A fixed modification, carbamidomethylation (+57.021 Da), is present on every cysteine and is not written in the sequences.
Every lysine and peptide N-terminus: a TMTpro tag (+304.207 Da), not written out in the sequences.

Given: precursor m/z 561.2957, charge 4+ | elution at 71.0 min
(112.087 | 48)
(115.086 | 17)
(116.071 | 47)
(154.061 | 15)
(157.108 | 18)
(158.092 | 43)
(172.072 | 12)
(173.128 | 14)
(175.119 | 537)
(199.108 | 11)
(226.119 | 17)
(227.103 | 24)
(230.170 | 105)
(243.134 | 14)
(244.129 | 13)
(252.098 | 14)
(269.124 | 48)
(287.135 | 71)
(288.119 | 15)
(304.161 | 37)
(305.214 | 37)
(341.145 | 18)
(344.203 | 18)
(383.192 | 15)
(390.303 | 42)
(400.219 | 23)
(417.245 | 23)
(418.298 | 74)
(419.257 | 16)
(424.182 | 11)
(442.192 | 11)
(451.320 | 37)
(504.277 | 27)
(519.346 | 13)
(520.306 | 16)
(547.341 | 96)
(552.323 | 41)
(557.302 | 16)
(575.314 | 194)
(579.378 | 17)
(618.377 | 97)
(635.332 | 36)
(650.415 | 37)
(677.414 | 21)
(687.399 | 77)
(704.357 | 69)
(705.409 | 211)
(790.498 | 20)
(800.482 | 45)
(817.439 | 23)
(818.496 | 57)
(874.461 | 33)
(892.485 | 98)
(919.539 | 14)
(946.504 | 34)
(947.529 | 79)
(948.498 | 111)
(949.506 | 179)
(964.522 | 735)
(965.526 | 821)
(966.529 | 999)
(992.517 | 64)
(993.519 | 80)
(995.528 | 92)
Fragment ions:
* 451.32 = y1
* 579.38 = y2
* 650.42 = y3
* 419.26 = b1
* 520.31 = b2
* 635.33 = b3
* 305.21 = tag ion
Best match: NTDQASMPENTVAQK (prob. 90%)
Chemical formula: C81[13C]14H158N22[15N]4O33S
Theoretical neutral mass: 2241.1556 Da
Error: -0.9 ppm
Matched intensity: 3%
Protein match: Myosin-10 (MYH10, P35580)
Precursor neutral mass: 2241.154 Da
Order not shown by the fragments: Q4-V12

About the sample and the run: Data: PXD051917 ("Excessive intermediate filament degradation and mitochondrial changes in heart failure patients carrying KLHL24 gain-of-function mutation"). Species of origin: Homo sapiens. Digested with trypsin. Mass spectrometer: Orbitrap Exploris 480. Fragmentation method: HCD.